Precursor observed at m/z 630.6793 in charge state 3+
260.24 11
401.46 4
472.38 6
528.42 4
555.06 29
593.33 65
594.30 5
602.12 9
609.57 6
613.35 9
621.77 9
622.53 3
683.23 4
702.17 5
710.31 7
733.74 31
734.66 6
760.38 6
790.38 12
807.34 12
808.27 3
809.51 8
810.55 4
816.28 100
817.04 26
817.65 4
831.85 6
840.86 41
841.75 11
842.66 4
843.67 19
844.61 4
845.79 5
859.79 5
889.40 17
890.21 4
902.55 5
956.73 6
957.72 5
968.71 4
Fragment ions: 260.24 = y2, 472.38 = y4, 609.57 = y5, 809.51 = y7, 683.23 = y12²⁺, 733.74 = y13²⁺, 790.38 = y14²⁺, 840.86 = y15²⁺, 889.40 = y16²⁺, 593.33 = y16³⁺, 968.71 = b9, 816.28 = b15²⁺, 807.34 = b15-H2O²⁺, 555.06 = y15-H2O³⁺ or y15-NH3³⁺, 810.55 = y7 iso1
ID: LPTITVDEVLAEHPDIK
Probability: 0.99
Other contenders: none
Chemical formula: C85H140N20O28
Protein match: Uncharacterized protein (SELMODRAFT_233415, D8S8T4)
Residues: 148-164

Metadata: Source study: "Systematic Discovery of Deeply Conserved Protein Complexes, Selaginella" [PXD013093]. The sample derives from Selaginella moellendorffii. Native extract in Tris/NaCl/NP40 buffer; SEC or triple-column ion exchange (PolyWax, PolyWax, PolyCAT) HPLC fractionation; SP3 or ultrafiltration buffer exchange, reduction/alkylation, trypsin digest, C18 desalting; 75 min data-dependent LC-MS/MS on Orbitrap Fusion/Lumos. Experimental condition: run type: fraction series; material: green tissue; extract: native protein extract, size exclusion chromatography; fraction: SEC fraction 03. Cleavage enzyme: trypsin. Instrument = Orbitrap Fusion Lumos. Fragments were measured at unit resolution, so match them within 0.5 m/z.